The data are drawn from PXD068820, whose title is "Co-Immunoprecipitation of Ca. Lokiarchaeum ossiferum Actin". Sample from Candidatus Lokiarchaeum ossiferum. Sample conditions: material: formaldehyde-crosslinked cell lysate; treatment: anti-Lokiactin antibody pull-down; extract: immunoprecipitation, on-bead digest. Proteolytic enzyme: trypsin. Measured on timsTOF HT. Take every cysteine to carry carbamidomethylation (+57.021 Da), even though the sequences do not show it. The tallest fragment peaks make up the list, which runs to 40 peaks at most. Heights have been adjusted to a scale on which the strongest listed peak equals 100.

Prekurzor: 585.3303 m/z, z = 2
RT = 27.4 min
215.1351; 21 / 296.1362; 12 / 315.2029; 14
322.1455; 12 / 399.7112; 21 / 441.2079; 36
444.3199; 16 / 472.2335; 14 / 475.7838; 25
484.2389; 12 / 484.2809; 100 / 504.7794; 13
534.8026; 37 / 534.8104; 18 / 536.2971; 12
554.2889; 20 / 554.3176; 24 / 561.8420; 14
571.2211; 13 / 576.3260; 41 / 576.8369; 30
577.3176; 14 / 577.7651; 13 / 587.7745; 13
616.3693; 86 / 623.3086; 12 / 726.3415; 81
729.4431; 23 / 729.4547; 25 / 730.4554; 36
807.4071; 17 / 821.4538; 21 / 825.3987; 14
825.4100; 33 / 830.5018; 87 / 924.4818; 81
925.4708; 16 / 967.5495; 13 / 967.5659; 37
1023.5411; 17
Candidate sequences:
- TTHTIGDVVVK (very strong, 99%)
PTMs: none | Molecular formula: C51H88N14O17 | Precursor error: +0.7 ppm | Matched intensity: 61% | Backbone bonds with an ion: 9 of 10 | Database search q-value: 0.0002 | From protein: 50S ribosomal protein L6 (NEF87_003552, A0ABY6HUS0) | Position in protein: 126-136 | Species: Candidatus Lokiarchaeum | Measured neutral mass: 1168.646 Da | Residues the ladder does not order: G6-D7
Annotated peaks: [(322.1455, "b3-H2O"), (441.2079, "b4"), (444.3199, "y4"), (484.2809, "y9++"), (534.8026, "y10++"), (554.2889, "b5"), (576.3260, "precursor-H2O++"), (616.3693, "y6"), (726.3415, "b7"), (729.4547, "y7"), (807.4071, "b8-H2O"), (825.4100, "b8"), (830.5018, "y8"), (924.4818, "b9"), (967.5495, "y9"), (1023.5411, "b10")]